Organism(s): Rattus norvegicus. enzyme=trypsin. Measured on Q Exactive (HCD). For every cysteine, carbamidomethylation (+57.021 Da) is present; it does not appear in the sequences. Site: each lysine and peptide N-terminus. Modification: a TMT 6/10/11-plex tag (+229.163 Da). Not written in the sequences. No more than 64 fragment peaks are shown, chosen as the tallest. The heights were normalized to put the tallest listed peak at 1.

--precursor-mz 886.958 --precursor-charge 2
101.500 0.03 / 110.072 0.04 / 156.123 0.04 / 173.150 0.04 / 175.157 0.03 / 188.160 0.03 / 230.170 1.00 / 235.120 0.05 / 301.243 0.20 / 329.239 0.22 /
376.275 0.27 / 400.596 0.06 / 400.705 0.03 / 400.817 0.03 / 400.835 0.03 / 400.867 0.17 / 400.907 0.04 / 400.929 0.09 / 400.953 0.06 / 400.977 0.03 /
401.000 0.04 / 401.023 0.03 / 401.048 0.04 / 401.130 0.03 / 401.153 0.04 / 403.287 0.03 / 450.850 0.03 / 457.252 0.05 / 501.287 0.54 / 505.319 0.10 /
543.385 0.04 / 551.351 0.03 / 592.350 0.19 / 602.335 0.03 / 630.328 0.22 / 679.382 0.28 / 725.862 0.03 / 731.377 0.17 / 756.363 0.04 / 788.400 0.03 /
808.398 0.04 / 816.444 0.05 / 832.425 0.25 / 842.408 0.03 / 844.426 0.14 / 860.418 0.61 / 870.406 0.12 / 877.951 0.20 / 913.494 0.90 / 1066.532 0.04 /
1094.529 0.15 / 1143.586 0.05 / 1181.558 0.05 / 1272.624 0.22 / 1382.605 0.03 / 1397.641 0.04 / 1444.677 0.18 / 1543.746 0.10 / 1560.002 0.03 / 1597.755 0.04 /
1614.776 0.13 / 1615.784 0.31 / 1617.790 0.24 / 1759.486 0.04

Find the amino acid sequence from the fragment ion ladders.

For precursor m/z 886.958 and charge 2+: neutral mass 1771.901 Da.

Beginning at water plus a proton (19.018), read the y ions from the C-terminus:
y1 376.275: +357.257 = K(+229.16)
y2 505.319: +129.044 = E
y3 592.350: +87.031 = S
y4 679.382: +87.032 = S
y5 816.444: +137.062 = H
y6 913.494: +97.050 = P
y8 1143.586: +230.092 = perhaps E + T, or M + V (order unknown)
y9 1272.624: +129.038 = E
y11 1444.677: +172.053 = perhaps D + G (order unknown)
From: last y ion; to: whole peptide (MH+); difference: 328.23 = V with the terminal +229.16

b series (read from the N-terminus; start 1.007, a proton):
b1 329.239: +328.232 = V with the terminal +229.16
b3 501.287: +172.048 = perhaps D + G (order unknown)
b4 630.328: +129.041 = E
b5 731.377: +101.049 = T
b6 860.418: +129.041 = E
b8 1094.529: +234.111 = perhaps A + Y, or F + S, or H + P (order unknown)
b9 1181.558: +87.029 = S
b11 1397.641: +216.083 = perhaps D + T, or E + S (order unknown)
From the final b ion to the full peptide (MH+, water subtracted): 357.26 = K(+229.16)

So far the sequence reads V[172.048 Da]ETEPHSSEK, with masses in place of the unread parts.

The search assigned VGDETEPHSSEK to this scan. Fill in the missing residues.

GD accounts for the 172.048 gap (calc. 172.048).
The whole peptide comes to 1771.899 Da, against 1771.901 measured.

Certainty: secure
Assignments:
* 376.275 = y1
* 505.319 = y2
* 592.350 = y3
* 679.382 = y4
* 816.444 = y5
* 913.494 = y6
* 457.252 = y6++
* 1143.586 = y8
* 1272.624 = y9
* 1444.677 = y11
* 329.239 = b1
* 501.287 = b3
* 630.328 = b4
* 731.377 = b5
* 860.418 = b6
* 1094.529 = b8
* 1181.558 = b9
* 1397.641 = b11
* 842.408 = b6-H2O
* 301.243 = a1
* 602.335 = a4
* 832.425 = a6
* 1066.532 = a8
* 877.951 = precursor-H2O++
* 235.120 = internal PH
* 110.072 = imm H
* 230.170 = whole tag